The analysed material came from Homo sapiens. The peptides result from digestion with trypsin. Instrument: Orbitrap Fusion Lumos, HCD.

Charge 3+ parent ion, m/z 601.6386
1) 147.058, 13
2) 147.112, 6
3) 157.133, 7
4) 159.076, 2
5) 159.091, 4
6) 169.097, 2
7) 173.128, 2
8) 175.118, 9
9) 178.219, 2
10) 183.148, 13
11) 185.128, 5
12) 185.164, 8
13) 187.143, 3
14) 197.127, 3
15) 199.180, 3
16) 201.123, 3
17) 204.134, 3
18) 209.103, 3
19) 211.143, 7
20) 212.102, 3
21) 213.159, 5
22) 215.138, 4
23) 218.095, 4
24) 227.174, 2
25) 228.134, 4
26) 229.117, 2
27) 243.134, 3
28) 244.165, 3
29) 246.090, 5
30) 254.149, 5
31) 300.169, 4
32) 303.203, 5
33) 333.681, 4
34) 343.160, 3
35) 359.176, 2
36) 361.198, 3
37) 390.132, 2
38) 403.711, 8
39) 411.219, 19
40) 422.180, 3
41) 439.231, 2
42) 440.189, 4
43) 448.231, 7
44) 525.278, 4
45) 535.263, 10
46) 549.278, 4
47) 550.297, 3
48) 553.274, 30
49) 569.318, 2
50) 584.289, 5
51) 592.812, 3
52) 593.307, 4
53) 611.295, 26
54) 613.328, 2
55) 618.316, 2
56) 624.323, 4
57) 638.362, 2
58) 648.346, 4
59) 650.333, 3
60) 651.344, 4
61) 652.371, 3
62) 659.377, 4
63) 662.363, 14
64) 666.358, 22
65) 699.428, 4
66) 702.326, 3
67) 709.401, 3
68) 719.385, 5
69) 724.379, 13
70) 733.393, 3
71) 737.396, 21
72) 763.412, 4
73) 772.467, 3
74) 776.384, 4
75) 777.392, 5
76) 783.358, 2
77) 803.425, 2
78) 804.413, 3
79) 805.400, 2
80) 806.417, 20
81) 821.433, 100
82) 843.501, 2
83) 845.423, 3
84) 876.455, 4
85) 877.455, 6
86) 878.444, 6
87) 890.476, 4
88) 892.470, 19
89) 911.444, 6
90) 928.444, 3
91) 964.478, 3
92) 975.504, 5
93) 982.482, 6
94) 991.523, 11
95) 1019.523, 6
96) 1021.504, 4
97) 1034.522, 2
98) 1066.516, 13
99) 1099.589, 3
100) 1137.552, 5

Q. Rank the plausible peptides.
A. AHGSSILAC[Propionamide]APLYSWR
Probability: 90%

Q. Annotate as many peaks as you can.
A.
157.13  int LA-CO
159.09  Imm-W
169.10  int AP
173.13  int SI-CO
175.12  y1
183.15  int PL-CO
185.13  int LA
199.18  int IL-CO
201.12  int SI
209.10  b2
211.14  int PL
218.10  int AC[Propionamide]-CO
227.17  int IL
246.09  int AC[Propionamide]
333.68  b7 2+
359.18  int LAC[Propionamide]
361.20  y2
411.22  y6 2+
422.18  b5-H2O
440.19  b5
448.23  y3
525.28  a6
535.26  b6-H2O
553.27  b6
611.30  y4
638.36  a7
648.35  b7-H2O
666.36  b7
709.40  a8
719.39  b8-H2O
724.38  y5
737.40  b8
803.43  y6-H2O
804.41  y6-NH3
821.43  y6
892.47  y7
911.44  b9
982.48  b10
1066.52  y8
1137.55  y9

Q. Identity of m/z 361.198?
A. m/z 361.198 = y2; the last 2 residues (WR), charge 1+.

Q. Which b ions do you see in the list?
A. b2, b5, b6, b7, b8, b9 and b10.

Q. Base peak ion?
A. Ion: y6. m/z: 821.433. Corresponds to the last 6 residues (PLYSWR), charge 1+.